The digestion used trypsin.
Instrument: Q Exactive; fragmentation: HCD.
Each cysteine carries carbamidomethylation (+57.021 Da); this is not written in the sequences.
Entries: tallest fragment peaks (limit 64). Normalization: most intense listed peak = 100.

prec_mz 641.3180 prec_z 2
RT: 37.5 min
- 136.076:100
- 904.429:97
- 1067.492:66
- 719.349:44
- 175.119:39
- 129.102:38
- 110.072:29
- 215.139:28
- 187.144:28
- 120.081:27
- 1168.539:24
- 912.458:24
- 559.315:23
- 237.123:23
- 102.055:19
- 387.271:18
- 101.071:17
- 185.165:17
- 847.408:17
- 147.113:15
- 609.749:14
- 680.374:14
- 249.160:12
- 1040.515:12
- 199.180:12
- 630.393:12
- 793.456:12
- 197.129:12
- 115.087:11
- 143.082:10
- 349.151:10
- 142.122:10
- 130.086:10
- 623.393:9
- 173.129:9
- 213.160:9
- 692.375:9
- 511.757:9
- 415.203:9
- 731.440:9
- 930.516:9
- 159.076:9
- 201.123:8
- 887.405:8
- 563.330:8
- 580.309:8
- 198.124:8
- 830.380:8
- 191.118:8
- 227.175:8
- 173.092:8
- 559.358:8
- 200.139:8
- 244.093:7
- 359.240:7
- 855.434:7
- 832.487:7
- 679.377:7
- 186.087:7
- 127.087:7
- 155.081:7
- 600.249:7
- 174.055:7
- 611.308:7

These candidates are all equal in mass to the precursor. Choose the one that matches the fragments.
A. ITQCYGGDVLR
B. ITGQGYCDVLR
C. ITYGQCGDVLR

C, i.e. ITYGQCGDVLR.

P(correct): 99%
Annotation: 101.071 -> Imm-Q; 136.076 -> Imm-Y; 175.119 -> y1; 185.165 -> int. VL-CO; 186.087 -> int. GQ; 187.144 -> a2; 197.129 -> b2-H2O; 213.160 -> int. VL; 215.139 -> b2; 349.151 -> int. YGQ; 387.271 -> y3; 415.203 -> y7-H2O^2; 559.315 -> y5; 719.349 -> y6; 830.380 -> y7-NH3; 847.408 -> y7; 887.405 -> y8-NH3; 904.429 -> y8; 1067.492 -> y9; 1168.539 -> y10